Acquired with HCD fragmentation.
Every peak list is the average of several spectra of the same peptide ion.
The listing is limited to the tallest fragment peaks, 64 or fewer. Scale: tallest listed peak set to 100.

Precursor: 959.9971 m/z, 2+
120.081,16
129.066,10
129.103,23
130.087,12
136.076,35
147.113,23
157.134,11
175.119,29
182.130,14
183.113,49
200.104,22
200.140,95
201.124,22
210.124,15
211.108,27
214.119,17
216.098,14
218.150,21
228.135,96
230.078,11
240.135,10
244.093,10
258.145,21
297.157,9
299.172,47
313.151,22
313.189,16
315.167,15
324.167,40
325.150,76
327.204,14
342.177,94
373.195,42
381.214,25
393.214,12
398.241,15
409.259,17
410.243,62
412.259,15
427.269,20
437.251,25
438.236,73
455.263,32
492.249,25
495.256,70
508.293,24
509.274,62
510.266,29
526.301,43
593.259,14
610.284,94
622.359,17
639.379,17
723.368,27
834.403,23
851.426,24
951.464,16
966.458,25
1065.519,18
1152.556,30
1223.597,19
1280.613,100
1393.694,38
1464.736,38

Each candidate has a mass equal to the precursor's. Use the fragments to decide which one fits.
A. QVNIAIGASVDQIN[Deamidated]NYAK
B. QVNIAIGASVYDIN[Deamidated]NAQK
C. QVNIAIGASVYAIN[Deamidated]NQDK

Pick A, QVNIAIGASVDQIN[Deamidated]NYAK. Matching b and y ions: 19 for A, 13 for B and 13 for C.

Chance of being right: 95%
Labelled peaks: y12+ 1280.61, b2+ 228.14, a2+ 200.14, b3+ 342.18, y5+ 610.28, b3-NH3+ 325.15, b4-NH3+ 438.24, y4+ 495.26, b5-NH3+ 509.27, int(NIA) 299.17, b5+ 526.30, b3-H2O+ 324.17, y14+ 1464.74, y13+ 1393.69, imm Y 136.08, b4+ 455.26, y10+ 1152.56, b2-NH3+ 211.11, y6+ 723.37, y3+ 381.21, y8+ 966.46, b4-H2O+ 437.25, y7+ 851.43, b5-H2O+ 508.29, y1+ 147.11, y7-NH3+ 834.40, y1-H2O+ 129.10, y2-NH3+ 201.12, int(ASV) 258.15, y2+ 218.15, a4+ 427.27, y11+ 1223.60, y9+ 1065.52, b6+ 639.38, b6-NH3+ 622.36, int(VN) 214.12, int(AIGA) 313.19, int(NIAI) 412.26, int(GASV) 315.17, int(VNIA) 398.24, b2-H2O+ 210.12, int(VNI) 327.20, y5-NH3+ 593.26, int(GAS) 216.10, y1-NH3+ 130.09, int(N[Deamidated]N) 230.08, int(GA) 129.07, int(ASV-H2O) 240.14, int(DQ) 244.09